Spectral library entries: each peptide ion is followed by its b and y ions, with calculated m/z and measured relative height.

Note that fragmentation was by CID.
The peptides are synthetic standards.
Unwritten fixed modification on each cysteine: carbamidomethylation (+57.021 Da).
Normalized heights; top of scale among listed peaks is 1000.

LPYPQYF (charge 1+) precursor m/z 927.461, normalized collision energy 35
329.150 = 10 y2
374.207 = 30 b3
457.208 = 30 y3
471.260 = 10 b4
554.261 = 1000 y4
599.319 = 120 b5
717.324 = 520 y5
762.382 = 450 b6
814.377 = 190 y6

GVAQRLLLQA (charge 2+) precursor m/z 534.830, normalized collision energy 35
218.114 = 100 y2
331.198 = 240 y3
356.193 = 10 b4
369.735 = 20 b7++
421.266 = 10 y7++
426.277 = 130 b8++
444.282 = 50 y4
456.785 = 100 y8++
490.306 = 1000 b9++
506.319 = 20 y9++
512.294 = 60 b5
557.366 = 30 y5
625.378 = 90 b6
713.467 = 30 y6
738.462 = 560 b7
841.525 = 20 y7
851.546 = 430 b8
912.562 = 20 y8

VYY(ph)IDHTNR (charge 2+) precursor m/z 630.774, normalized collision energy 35
263.139 = 100 b2
289.162 = 50 y2
390.210 = 250 y3
436.173 = 20 b6++
486.697 = 80 b7++
499.708 = 550 y7++
506.169 = 480 b3
527.268 = 460 y4
543.718 = 100 b8++
581.240 = 1000 y8++
619.253 = 130 b4
642.295 = 230 y5
734.280 = 170 b5
755.379 = 360 y6
871.339 = 210 b6
972.386 = 50 b7
998.409 = 480 y7
1086.429 = 100 b8
1161.472 = 40 y8

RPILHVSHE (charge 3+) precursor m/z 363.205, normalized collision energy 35
148.060 = 240 y1
186.579 = 13 y3++
236.114 = 27 y4++
240.668 = 13 b4++
254.161 = 53 b2
285.119 = 133 y2
304.643 = 747 y5++
309.198 = 693 b5++
367.245 = 80 b3
372.151 = 240 y3
402.248 = 80 b7++
417.727 = 40 y7++
466.253 = 67 y8++
471.220 = 1000 y4
480.329 = 680 b4
608.279 = 133 y5
617.388 = 80 b5
716.457 = 93 b6
803.489 = 53 b7

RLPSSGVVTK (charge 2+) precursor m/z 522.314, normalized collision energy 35
248.160 = 340 y2
270.192 = 40 b2
299.669 = 20 b6++
347.229 = 140 y3
349.203 = 50 b7++
387.721 = 10 y8++
398.737 = 40 b8++
446.297 = 10 y4
449.261 = 190 b9++
454.277 = 20 b4
503.319 = 20 y5
541.309 = 20 b5
590.351 = 20 y6
598.331 = 190 b6
697.399 = 650 b7
774.436 = 100 y8
796.468 = 1000 b8
887.520 = 60 y9
897.515 = 350 b9

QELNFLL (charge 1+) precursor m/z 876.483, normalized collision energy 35
371.193 = 98 b3
485.235 = 146 b4
506.297 = 24 y4
619.381 = 98 y5
632.304 = 390 b5
745.388 = 1000 b6